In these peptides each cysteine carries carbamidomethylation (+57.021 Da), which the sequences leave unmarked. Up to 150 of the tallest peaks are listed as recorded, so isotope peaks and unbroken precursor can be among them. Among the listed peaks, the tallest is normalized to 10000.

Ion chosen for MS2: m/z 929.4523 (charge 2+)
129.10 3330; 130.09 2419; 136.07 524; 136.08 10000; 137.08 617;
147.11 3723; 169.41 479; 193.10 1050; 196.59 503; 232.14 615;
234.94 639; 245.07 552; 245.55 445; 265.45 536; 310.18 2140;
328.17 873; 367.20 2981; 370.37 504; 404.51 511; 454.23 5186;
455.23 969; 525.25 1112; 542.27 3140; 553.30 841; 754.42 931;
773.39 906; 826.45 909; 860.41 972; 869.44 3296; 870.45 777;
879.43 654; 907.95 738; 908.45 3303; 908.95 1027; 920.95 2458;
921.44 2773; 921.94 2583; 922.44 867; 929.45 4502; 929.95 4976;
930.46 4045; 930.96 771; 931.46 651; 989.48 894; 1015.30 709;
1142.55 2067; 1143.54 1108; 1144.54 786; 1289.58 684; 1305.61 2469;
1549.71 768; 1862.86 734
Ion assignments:
y1+ +K	147.11
y2+ +Y	310.18
y3+ +G	367.20
y4+ +S	454.23
y5+ +V	553.30
y7+ +GY	773.39
y8+ +S	860.41
b3+ +[+43.0058]-AGR	328.17
b5+ +VD	542.27
b7+ +LV	754.42
b8+ +D	869.44
b11+ +ESG	1142.55
b12+ +Y	1305.61
y1-H2O+	129.10
y1-NH3+	130.09
b5-NH3+	525.25
precursor-NH3++	920.95
precursor++	929.45
imm Y	136.08
imm Y 13C	137.08
y4+ 13C	455.23
b8+ 13C	870.45
precursor++ 13C	929.95
precursor++ 13C2	930.46
precursor++ 13C3	930.96
b11+ 13C	1143.54
b11+ 13C2	1144.54
Best hit: [+43.0058]-AGRVDLVDESGYVSGYK, probability 99%
PTMs: carbamylation on the N-terminus; Matched intensity: 74%; Source protein: Tubulin polymerization-promoting protein (TPPP, O94811); Location: 190-206; Species: Homo sapiens; Neutral mass: 1856.890 Da

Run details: This sample is of Homo sapiens origin. Sample details: material: lung tissue; clinical group: adjacent non-tumor lung; method: label-free LC-MS/MS, Q Exactive, basic reversed-phase fractionation; fraction: bRPLC fraction 09. Proteolysis: trypsin. Peptide fragmentation: HCD.